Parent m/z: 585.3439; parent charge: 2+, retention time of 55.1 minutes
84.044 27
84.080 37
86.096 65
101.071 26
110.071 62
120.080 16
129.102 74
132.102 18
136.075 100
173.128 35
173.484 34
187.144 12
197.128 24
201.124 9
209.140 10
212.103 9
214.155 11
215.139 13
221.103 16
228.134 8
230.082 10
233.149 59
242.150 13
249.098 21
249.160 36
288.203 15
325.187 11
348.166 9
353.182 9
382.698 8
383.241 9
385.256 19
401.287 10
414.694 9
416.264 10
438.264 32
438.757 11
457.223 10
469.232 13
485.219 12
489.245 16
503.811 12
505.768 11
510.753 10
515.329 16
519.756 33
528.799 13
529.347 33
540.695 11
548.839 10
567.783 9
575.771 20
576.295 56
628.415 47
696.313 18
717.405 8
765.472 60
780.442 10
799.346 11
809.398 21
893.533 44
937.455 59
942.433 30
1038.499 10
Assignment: YLQHVQIRL
Confidence: firm
Modifications: none; Calculated mass: 1168.6717 Da; Error: +1.3 ppm; Explained intensity: 38%; Backbone bonds with an ion: 8 of 8; Protein: Tubulin polyglutamylase TTLL5 (TTLL5, Q6EMB2); Location: 683-691; Measured neutral mass: 1168.673 Da
Assignments: {"136.075": "Y immonium", "86.096": "L/I immonium", "110.071": "H immonium", "765.472": "y6", "628.415": "y5", "893.533": "y7", "249.160": "a2", "529.347": "y4", "84.044": "Q-17 immonium", "101.071": "Q immonium", "132.102": "y1", "288.203": "y2", "503.811": "y8(2+)", "438.757": "y7-17(2+)", "401.287": "y3", "383.241": "y6(2+)"}

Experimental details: Taxonomy: Homo sapiens. Experimental condition: run type: fraction series; strain: SK-N-MC expressing HLA-A*02:01; material: cells; health: Ewing sarcoma; treatment: interferon gamma; dose: 100 IU/mL; time: 24 h; extract: HLA class I peptides (bb7.2 immunoprecipitation); fraction: 2. There was no protease digestion in this experiment. Note that the data were acquired on Orbitrap Fusion with HCD fragmentation.